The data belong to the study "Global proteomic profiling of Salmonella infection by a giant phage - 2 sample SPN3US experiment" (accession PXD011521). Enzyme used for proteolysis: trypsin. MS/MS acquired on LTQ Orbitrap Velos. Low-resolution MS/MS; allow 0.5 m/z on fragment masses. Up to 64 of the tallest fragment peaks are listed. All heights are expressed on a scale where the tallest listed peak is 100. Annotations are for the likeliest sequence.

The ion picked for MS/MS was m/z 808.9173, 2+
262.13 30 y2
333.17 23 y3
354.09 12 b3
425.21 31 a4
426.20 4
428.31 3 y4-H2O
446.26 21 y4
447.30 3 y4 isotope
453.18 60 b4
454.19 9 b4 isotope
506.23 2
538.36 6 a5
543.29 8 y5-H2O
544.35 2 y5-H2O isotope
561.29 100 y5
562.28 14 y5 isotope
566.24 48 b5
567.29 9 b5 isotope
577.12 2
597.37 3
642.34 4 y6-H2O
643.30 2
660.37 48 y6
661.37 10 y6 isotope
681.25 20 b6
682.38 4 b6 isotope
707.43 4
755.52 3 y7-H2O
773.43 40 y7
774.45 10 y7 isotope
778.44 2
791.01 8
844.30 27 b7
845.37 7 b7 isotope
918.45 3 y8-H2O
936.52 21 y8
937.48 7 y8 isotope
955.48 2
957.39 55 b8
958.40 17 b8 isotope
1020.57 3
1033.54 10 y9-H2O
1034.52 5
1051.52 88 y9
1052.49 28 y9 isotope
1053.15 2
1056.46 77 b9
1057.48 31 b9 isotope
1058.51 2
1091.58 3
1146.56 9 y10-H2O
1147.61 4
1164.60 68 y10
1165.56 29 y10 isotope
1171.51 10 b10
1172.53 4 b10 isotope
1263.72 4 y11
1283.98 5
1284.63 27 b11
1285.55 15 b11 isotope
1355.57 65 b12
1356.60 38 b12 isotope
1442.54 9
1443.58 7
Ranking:
1) C[+39.9949]PLVIDYLVDLASR 70%